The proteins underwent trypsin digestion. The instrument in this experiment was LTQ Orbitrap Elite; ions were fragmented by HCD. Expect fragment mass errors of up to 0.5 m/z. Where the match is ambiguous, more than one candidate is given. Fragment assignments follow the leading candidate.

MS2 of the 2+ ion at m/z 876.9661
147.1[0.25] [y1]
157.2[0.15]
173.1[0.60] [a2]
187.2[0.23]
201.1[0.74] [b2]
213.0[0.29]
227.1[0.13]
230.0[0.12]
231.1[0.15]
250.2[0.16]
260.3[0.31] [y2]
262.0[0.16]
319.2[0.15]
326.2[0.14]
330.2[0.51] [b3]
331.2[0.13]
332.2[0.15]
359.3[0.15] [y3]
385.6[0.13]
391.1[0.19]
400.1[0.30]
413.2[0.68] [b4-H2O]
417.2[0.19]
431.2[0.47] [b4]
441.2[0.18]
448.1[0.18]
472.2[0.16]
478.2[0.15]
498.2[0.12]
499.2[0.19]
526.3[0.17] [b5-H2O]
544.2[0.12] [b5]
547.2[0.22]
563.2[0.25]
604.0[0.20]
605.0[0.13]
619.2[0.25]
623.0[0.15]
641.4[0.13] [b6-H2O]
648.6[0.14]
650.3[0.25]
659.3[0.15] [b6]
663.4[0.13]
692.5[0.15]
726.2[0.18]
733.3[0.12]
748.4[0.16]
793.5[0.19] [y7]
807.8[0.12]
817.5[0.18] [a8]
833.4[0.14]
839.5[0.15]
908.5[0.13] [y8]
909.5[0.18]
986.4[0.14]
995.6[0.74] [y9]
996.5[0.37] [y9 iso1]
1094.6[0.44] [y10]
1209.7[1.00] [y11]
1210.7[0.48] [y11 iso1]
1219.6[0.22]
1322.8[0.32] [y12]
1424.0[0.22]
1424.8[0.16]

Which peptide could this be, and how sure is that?
SLETIDVSDSSFLVLK (99%)

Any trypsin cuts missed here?
Missed cleavages: none.

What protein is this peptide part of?
Uncharacterized protein (Ccel_0822, B8I8G7, Ruminiclostridium cellulolyticum), residues 107 to 122.

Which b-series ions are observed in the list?
b2, b3, b4, b5 and b6.